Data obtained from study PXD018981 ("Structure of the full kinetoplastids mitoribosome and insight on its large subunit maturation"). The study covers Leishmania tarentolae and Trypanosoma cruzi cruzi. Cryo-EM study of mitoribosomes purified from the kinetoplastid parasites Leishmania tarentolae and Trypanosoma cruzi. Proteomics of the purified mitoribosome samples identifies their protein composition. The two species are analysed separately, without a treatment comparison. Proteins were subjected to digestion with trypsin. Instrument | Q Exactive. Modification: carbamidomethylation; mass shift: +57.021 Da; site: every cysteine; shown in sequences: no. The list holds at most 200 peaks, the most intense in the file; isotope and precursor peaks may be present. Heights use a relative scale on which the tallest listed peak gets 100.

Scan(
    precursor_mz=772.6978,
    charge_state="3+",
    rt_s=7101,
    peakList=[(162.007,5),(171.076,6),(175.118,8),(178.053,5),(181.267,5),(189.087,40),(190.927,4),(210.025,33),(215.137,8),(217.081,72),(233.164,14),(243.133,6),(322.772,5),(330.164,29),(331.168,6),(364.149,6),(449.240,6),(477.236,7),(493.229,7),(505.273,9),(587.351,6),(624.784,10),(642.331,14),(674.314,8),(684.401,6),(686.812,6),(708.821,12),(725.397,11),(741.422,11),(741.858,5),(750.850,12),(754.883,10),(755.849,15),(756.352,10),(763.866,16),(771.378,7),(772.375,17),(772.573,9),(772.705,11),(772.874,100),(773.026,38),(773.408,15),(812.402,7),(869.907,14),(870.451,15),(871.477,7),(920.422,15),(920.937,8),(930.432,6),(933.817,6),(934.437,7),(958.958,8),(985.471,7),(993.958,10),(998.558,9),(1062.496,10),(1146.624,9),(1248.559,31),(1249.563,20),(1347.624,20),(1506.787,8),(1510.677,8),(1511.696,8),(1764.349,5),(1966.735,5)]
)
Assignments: a2 at 189.087; EL-CO internal at 215.137; b2 at 217.081; EL internal at 243.133; b3 at 330.164; b3+i at 331.168; FTD internal at 364.149; a4 at 449.240; b4 at 477.236; TDIY internal at 493.229; y4 at 505.273; y10^2 at 624.784; y5 at 642.331; y11^2 at 674.314; y12^2 at 755.849; y12^2+i at 756.352; y13^2 at 812.402; y14^2 at 869.907; y15^2 at 920.422; y7 at 934.437; y16^2 at 993.958; y8 at 1062.496; y10 at 1248.559; y10+i at 1249.563; y11 at 1347.624; y12 at 1510.677
Peptide candidates:
* SELFTDIYVGEQYEHRTTQ, probability 0.99
PTMs: none; Formula: C102H150N26O36; Monoisotopic mass: 2315.0706 Da; Mass error: +0.4 ppm; Backbone bonds with an ion: 12 of 18; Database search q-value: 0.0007; Residues whose order the peaks leave open: S1-E2, G10-E11, Y13-E14, R16-Q19